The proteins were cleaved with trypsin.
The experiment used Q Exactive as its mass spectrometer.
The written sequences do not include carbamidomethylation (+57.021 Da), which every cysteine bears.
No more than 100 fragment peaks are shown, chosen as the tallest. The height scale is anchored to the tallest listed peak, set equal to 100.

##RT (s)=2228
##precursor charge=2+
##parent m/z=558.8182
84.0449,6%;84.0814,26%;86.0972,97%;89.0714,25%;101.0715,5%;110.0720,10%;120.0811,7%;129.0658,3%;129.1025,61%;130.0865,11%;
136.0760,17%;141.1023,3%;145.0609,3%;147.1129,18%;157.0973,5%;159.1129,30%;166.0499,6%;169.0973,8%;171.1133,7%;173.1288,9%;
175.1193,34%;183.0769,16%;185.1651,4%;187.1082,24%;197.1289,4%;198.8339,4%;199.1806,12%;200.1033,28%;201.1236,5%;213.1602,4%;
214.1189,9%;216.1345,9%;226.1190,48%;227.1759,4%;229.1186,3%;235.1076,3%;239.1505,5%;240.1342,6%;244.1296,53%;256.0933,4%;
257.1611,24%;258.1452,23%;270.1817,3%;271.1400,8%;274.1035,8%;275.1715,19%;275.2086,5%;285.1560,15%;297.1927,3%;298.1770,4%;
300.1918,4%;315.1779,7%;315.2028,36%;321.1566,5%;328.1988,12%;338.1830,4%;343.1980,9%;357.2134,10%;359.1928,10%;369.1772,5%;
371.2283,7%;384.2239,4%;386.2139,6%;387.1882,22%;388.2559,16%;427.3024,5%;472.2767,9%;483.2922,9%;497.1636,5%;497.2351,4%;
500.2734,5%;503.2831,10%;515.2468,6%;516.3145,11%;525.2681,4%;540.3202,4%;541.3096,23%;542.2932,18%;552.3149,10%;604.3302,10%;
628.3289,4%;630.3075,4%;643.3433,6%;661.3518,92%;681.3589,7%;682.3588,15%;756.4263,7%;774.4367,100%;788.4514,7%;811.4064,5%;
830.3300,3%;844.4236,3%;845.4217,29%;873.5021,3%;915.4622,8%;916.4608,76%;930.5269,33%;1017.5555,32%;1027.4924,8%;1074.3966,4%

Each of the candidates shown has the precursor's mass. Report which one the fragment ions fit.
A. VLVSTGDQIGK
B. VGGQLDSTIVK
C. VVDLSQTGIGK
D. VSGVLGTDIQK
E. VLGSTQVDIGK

D, that is, VSGVLGTDIQK. How many b and y ions match? 3 for A, 4 for B, 2 for C, 13 for D and 5 for E.

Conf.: very strong
Assigned peaks: 774.4367 -> y7, 86.0972 -> L/I immonium, 661.3518 -> y6, 129.1025 -> y1-H2O, 244.1296 -> b3, 226.1190 -> b3-H2O, 315.2028 -> a4, 930.5269 -> y9, 1017.5555 -> y10, 159.1129 -> a2, 84.0814 -> K-NH3 immonium, 187.1082 -> b2, 257.1611 -> y2-H2O, 258.1452 -> y2-NH3, 387.1882 -> int. LGTD, 275.1715 -> y2, 147.1129 -> y1, 388.2559 -> y3, 130.0865 -> y1-NH3, 357.2134 -> int. SGVL, 503.2831 -> y4, 604.3302 -> y5, 343.1980 -> b4, 216.1345 -> a3, 169.0973 -> b2-H2O, 274.1035 -> int. GTD, 756.4263 -> y7-H2O, 171.1133 -> int. LG, 371.2283 -> y3-NH3, 84.0449 -> Q-NH3 immonium, 643.3433 -> y6-H2O, 101.0715 -> Q immonium, 201.1236 -> int. DI-CO, 500.2734 -> y10-H2O^2+, 157.0973 -> int. GV, 256.0933 -> int. GTD-H2O, 185.1651 -> int. VL-CO, 213.1602 -> int. VL, 873.5021 -> y8, 229.1186 -> int. DI, 145.0609 -> int. SG, 270.1817 -> int. GVL
Likely co-fragmented peptide: AQAYETLYR, 2+, precursor 557.78. Ions: 175.1193 -> y1, 200.1033 -> b2, 271.1400 -> b3, 338.1830 -> y2, 552.3149 -> y4, 681.3589 -> y5, 844.4236 -> y6, 915.4622 -> y7